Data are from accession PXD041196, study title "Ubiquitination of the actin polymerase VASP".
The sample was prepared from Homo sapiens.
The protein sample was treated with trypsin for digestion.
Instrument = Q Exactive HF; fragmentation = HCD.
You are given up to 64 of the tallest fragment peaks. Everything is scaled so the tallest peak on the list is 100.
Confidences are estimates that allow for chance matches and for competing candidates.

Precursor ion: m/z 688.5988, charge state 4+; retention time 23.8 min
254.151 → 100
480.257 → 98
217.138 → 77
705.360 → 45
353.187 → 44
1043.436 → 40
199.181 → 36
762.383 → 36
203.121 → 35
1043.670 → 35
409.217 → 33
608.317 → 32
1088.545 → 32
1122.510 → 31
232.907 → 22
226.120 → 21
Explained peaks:
ion	m/z
y3	409.217
y4	480.257
y5	608.317
y6	705.360
y6^2+	353.187
y7	762.383
y11	1088.545
b3-H2O	254.151
internal-PQ	226.120
Interpretation: ATVMLYDDGNKRWLPAGTGPQAFSR
Match probability: 90%
Runners-up: -
Elemental formula: C122H187N35O36S
Precursor error: +2.3 ppm
Cleavages seen: 6 of 24
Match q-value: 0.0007
Precursor neutral mass: 2750.366 Da